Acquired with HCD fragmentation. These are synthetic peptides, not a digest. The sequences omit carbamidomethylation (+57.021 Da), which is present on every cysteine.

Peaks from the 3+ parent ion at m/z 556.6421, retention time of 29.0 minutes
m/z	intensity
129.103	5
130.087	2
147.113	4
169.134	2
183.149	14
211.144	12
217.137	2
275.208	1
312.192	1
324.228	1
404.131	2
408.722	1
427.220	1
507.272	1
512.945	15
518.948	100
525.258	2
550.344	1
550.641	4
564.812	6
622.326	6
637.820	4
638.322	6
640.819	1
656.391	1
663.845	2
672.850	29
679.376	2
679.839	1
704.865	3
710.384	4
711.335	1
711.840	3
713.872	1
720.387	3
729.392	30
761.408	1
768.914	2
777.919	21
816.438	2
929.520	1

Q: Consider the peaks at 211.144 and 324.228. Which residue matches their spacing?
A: Between the peaks lies a gap of 113.084, matching leucine or isoleucine (L/I), for which the residue mass is 113.084.

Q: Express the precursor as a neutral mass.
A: 1666.904 Da, calculated as (m/z − 1.00728) × 3.

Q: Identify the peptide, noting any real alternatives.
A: LPLTDAQLHEQFKK, secure

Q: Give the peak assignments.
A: 147.113: y1+ +K | 275.208: y2+ +K | 679.376: y5+ +EQF | 816.438: y6+ +H | 408.722: y6++ | 929.520: y7+ +L | 564.812: y9++ +AQ | 622.326: y10++ +D | 672.850: y11++ +T | 729.392: y12++ +L | 777.919: y13++ +P | 518.948: y13+++ | 211.144: b2+ +LP | 324.228: b3+ +L | 761.408: b13++ | 129.103: y1-H2O+ | 130.087: y1-NH3+ | 663.845: y11-H2O++ | 720.387: y12-H2O++ | 768.914: y13-H2O++ | 183.149: a2+ | 550.641: precursor-H2O+++ | 312.192: internal PLT | 427.220: internal PLTD